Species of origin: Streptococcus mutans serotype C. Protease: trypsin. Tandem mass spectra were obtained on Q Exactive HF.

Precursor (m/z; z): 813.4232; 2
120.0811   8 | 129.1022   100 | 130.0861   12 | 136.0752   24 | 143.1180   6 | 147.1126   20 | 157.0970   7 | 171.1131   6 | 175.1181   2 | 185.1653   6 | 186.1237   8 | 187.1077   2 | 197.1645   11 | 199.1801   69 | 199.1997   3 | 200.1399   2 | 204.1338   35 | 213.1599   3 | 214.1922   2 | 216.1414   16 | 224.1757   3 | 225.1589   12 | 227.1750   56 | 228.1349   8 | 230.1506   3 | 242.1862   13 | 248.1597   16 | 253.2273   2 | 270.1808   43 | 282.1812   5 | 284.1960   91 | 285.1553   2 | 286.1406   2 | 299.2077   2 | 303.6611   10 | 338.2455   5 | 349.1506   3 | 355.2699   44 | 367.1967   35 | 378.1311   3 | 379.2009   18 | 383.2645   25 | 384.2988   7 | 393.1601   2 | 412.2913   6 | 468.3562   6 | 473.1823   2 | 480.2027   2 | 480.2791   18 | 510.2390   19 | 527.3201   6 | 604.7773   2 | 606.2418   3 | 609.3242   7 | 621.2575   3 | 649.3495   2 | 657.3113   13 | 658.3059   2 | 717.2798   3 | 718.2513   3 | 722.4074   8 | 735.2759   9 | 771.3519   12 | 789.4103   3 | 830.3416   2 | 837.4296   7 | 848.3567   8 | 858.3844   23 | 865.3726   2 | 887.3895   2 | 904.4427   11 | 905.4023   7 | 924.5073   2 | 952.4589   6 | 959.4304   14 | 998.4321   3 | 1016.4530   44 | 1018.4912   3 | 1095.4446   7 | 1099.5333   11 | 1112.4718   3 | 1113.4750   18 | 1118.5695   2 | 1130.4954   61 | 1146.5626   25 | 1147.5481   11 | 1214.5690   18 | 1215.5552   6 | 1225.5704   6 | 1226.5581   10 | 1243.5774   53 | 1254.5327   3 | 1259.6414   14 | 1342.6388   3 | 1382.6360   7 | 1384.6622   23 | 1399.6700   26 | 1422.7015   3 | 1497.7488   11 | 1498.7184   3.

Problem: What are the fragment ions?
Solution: 120.0811 is immonium F, 129.1022 is y1-H2O, 130.0861 is y1-NH3, 136.0752 is immonium Y, 147.1126 is y1, 186.1237 is y2-H2O, 187.1077 is y2-NH3, 204.1338 is y2, 214.1922 is a2, 224.1757 is b2-H2O, 225.1589 is b2-NH3, 242.1862 is b2, 282.1812 is b3-NH3, 286.1406 is internal GID, 299.2077 is b3, 367.1967 is y3, 378.1311 is internal DFD, 384.2988 is a4, 412.2913 is b4, 480.2791 is y4, 527.3201 is b5, 609.3242 is y5, 722.4074 is y6, 789.4103 is b7, 837.4296 is y7, 904.4427 is b8, 952.4589 is y8, 1099.5333 is y9, 1118.5695 is a10, 1146.5626 is b10, 1214.5690 is y10, 1259.6414 is b11, 1384.6622 is y12, 1422.7015 is b12, 1497.7488 is y13

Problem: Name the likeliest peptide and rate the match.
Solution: KLGIDFDDLELYGK [near certain]
Probably mixed in: ILGVLNGTSNFMMTK/2 at m/z 813.42, with 227.1750 is b2, 248.1597 is y2, 284.1960 is b3, 379.2009 is y3, 383.2645 is b4, 510.2390 is y4, 657.3113 is y5, 771.3519 is y6, 858.3844 is y7, 959.4304 is y8, 1016.4530 is y9, 1130.4954 is y10, 1243.5774 is y11, 1342.6388 is y12, 1399.6700 is y13